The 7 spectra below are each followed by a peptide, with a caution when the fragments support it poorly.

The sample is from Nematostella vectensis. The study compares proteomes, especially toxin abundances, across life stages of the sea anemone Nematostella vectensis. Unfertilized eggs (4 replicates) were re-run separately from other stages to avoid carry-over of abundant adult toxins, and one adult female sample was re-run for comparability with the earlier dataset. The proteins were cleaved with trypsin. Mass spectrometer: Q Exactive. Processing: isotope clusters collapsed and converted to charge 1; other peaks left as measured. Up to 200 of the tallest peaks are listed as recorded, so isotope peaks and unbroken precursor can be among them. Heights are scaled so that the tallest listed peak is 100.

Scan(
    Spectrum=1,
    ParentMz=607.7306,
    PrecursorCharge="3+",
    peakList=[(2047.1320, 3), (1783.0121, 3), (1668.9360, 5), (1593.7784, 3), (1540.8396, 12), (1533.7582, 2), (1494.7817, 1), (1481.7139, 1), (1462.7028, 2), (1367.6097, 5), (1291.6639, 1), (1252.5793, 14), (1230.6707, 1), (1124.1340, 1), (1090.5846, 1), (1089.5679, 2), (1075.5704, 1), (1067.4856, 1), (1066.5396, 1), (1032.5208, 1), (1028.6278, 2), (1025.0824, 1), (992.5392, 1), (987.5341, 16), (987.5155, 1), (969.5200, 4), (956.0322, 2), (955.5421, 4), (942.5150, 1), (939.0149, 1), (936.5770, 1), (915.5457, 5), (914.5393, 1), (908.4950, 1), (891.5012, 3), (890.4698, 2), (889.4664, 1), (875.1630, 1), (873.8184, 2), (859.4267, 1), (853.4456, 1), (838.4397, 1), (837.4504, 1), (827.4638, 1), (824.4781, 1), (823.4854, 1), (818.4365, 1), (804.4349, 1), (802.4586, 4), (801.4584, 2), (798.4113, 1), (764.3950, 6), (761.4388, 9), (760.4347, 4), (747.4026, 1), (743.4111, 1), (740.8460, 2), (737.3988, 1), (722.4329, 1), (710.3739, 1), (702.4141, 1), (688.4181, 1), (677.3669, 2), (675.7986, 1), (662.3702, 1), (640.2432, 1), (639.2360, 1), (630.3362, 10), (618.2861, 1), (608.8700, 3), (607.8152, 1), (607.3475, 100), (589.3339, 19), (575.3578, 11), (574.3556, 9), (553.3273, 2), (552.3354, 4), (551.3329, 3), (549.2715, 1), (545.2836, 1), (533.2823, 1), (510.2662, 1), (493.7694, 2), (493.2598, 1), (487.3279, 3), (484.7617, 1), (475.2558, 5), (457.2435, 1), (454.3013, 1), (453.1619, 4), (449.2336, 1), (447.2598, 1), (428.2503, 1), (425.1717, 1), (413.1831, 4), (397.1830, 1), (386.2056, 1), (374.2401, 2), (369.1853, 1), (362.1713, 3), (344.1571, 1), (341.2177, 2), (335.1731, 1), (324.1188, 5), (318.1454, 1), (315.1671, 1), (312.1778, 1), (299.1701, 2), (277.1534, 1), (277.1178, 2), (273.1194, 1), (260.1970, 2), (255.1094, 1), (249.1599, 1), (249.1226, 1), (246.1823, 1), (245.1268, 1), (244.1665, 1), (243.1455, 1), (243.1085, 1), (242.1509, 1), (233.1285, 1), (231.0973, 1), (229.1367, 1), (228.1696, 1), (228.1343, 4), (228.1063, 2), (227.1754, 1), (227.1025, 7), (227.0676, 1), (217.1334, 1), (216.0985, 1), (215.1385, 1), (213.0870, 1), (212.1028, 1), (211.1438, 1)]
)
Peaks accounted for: none made
Putative peptide: no peptide assigned

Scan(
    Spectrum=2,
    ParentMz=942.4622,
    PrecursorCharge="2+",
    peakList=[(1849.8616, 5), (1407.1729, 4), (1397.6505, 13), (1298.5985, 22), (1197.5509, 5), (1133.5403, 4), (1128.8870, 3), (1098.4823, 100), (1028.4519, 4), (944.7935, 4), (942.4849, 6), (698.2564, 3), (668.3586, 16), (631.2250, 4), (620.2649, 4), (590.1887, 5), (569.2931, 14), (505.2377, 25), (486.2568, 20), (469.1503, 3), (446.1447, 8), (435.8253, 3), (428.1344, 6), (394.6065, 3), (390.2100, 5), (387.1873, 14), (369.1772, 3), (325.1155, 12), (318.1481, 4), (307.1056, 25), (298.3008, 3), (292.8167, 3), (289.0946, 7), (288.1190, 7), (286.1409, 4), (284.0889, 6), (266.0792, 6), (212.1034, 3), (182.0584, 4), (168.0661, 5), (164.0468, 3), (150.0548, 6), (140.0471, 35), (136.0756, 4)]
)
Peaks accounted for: none made
Putative peptide: no confident match

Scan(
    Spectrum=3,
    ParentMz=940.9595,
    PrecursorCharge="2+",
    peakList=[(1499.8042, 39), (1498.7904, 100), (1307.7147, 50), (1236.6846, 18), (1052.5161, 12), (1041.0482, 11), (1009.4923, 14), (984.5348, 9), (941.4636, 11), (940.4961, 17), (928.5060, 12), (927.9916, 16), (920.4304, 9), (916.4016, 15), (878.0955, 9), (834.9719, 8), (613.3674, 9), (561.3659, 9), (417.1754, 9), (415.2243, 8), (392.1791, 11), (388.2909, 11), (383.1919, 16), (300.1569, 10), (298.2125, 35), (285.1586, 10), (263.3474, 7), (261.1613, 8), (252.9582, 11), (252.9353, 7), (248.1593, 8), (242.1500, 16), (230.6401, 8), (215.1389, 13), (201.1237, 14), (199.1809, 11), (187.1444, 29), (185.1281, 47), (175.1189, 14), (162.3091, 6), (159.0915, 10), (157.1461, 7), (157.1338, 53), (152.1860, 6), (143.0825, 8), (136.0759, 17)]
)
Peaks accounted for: none made
Putative peptide: no peptide assigned

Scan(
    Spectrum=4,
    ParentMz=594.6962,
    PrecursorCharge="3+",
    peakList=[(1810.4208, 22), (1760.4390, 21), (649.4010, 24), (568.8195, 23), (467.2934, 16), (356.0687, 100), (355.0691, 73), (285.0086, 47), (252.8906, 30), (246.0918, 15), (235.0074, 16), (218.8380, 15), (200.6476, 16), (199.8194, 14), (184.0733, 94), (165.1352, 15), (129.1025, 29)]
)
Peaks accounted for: none made
Putative peptide: no confident match

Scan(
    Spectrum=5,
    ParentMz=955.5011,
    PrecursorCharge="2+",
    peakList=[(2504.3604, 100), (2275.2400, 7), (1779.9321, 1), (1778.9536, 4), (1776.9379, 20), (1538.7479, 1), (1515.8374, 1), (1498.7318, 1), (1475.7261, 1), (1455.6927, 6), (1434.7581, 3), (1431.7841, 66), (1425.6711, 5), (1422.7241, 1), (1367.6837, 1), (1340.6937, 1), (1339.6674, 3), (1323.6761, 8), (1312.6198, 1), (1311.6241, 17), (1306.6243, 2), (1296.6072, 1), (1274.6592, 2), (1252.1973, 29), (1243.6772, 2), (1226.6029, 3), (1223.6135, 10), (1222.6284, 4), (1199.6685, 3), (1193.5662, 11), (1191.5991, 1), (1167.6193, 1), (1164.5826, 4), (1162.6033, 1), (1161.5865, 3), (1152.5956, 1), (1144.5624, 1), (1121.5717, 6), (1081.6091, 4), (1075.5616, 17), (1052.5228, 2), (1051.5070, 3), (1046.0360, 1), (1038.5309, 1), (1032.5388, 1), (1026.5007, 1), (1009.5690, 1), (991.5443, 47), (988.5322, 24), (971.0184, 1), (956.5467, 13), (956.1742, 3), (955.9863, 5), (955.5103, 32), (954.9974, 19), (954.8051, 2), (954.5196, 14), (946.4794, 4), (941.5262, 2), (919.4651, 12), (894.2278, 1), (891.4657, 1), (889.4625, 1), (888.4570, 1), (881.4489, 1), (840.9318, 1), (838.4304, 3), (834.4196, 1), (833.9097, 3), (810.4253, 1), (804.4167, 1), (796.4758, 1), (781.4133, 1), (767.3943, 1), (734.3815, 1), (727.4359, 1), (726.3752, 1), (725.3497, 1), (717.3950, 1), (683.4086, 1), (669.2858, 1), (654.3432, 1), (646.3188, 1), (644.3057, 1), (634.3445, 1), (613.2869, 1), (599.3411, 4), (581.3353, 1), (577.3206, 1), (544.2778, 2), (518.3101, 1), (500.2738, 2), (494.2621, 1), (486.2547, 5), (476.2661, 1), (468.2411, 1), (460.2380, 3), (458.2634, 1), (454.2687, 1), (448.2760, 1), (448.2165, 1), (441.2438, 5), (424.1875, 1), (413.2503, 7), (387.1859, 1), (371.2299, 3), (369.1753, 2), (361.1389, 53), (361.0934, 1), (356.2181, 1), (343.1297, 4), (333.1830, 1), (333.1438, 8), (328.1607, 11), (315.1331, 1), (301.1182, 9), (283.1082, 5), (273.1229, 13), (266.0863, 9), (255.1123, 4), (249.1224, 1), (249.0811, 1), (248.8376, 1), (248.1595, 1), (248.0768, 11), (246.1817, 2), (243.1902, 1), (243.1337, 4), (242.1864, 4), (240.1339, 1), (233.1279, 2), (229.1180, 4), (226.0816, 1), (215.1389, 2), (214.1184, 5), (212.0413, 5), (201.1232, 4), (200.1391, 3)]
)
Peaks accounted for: none made
Putative peptide: no confident match

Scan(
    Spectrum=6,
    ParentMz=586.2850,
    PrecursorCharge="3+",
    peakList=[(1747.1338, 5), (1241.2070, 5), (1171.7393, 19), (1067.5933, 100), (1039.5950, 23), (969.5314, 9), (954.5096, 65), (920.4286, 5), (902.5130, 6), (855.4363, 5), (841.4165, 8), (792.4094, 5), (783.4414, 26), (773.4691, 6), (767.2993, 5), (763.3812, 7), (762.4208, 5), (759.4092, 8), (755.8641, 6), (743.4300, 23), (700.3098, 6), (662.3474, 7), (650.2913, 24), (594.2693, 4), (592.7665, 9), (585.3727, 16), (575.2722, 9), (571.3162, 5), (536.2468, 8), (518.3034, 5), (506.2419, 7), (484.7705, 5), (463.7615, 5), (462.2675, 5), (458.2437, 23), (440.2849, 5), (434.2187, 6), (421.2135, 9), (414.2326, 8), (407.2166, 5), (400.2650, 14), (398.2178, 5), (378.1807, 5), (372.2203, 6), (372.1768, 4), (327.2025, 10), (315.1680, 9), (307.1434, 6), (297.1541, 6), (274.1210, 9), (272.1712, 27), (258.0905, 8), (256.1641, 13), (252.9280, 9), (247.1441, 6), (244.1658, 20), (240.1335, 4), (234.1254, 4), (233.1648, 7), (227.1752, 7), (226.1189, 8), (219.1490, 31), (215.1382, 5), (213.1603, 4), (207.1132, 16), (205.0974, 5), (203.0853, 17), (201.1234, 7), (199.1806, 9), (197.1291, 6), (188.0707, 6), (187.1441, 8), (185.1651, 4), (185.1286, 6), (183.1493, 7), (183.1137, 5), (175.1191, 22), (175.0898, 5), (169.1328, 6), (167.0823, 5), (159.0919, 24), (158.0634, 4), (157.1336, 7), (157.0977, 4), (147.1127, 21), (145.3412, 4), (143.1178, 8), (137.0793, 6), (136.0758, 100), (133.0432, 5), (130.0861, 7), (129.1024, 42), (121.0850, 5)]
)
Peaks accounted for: none made
Putative peptide: unknown

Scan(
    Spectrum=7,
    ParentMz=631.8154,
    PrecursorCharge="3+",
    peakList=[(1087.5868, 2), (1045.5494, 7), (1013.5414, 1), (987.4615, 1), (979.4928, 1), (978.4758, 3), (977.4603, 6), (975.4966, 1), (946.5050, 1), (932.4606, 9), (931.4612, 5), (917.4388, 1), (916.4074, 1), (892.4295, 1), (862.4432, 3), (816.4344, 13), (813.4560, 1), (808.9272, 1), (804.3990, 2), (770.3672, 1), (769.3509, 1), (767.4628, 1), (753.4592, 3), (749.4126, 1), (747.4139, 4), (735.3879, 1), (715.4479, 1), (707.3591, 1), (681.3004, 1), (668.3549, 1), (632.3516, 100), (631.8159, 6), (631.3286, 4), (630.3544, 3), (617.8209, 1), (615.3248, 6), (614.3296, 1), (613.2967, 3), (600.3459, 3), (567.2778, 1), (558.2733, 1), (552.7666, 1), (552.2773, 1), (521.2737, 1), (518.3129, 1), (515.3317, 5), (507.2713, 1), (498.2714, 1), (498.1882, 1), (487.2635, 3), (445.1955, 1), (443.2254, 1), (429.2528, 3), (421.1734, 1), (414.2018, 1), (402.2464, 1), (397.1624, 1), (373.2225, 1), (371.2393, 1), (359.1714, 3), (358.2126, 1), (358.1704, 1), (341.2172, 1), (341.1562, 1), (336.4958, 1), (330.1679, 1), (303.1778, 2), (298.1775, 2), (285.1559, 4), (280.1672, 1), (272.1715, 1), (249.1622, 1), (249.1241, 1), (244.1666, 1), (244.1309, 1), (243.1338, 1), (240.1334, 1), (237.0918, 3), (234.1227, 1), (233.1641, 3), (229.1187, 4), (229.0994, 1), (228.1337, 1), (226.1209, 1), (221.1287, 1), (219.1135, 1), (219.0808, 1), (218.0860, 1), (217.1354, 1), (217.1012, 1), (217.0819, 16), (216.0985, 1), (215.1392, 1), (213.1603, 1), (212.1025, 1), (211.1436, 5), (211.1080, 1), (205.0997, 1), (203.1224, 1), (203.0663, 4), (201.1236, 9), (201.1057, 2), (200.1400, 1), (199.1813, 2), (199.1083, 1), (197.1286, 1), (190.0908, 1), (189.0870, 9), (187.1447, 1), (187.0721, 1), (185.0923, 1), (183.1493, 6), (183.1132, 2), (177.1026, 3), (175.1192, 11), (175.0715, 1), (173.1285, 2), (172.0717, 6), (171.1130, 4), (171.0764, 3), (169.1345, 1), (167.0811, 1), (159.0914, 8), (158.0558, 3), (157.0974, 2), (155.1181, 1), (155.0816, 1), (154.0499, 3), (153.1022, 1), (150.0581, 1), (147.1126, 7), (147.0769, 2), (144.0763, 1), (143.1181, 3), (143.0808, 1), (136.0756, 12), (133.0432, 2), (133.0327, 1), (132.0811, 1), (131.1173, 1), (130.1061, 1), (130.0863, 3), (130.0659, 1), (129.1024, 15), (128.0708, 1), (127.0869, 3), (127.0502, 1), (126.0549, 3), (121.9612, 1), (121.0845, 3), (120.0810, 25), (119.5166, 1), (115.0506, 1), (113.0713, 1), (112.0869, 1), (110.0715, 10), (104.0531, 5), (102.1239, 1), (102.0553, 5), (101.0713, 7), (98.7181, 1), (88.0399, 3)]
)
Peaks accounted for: none made
Putative peptide: unknown